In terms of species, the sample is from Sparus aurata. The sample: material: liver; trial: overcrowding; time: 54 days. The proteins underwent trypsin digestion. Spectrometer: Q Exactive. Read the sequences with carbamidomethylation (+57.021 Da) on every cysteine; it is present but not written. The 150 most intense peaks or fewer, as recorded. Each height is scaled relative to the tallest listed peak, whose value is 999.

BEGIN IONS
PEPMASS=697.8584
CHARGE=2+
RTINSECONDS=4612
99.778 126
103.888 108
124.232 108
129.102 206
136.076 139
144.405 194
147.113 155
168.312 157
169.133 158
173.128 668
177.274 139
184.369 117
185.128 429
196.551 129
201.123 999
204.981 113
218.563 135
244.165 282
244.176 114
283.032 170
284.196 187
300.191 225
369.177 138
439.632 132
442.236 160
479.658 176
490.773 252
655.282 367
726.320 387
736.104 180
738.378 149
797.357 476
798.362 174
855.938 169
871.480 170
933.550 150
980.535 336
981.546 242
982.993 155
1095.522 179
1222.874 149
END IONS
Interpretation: SLVANLAAANCYK, very high
Formula: C60H99N17O19S
Bonds covered: 6 of 12
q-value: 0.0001
From protein: Adenosine kinase (ADK, A0A671YSK4)
Residues: 199-211
Assigned peaks: 129.102 [y(1)-H2O], 136.076 [Imm-Y], 147.113 [y(1)], 173.128 [a(2)], 185.128 [int. LA], 201.123 [b(2)], 284.196 [int. LVA], 300.191 [b(3)], 655.282 [y(5)], 726.320 [y(6)], 797.357 [y(7)], 798.362 [y(7) iso1], 1095.522 [y(10)]